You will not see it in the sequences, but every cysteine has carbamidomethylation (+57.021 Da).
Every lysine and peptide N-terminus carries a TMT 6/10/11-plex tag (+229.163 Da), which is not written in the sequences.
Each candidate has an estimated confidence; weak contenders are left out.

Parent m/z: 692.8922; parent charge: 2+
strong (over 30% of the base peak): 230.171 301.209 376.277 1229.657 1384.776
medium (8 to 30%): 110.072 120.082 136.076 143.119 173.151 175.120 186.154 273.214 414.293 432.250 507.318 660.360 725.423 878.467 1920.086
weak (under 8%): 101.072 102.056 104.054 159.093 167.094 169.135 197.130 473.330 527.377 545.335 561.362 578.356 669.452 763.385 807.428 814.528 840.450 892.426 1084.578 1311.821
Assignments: immonium M 104.054, immonium F 120.082, intact tag 230.171, a1+ 273.214, b1+ 301.209, y1+ 376.277, b2+ 432.250, y2+ 507.318, b3+ 545.335, y3+ 578.356, b4+ 660.360, y4+ 725.423, b5+ 807.428, y5+ 840.450, b6+ 878.467, y7+ 1084.578, precursor+ 1384.776
Putative peptide: AMLDFAMK
Probability: 99%
Modifications: only the fixed ones | Elemental formula: C57[13C]8H107N11[15N]2O15S2 | Theoretical neutral mass: 1383.7660 Da | Precursor error: +2.8 ppm | Share of listed intensity explained: 61% | Backbone bonds with an ion: 7 of 7 | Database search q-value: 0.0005 | Observed mass: 1383.770 Da | Order not shown by the fragments: none

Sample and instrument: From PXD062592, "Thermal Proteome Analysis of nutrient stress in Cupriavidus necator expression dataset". Sample organism: Cupriavidus necator H16. Sample details: strain: H16; material: cells. Peptides were generated by digestion with trypsin. The measurements were made on Q Exactive. Multiply charged fragments may be listed at their singly charged m/z, since the data were charge-deconvoluted.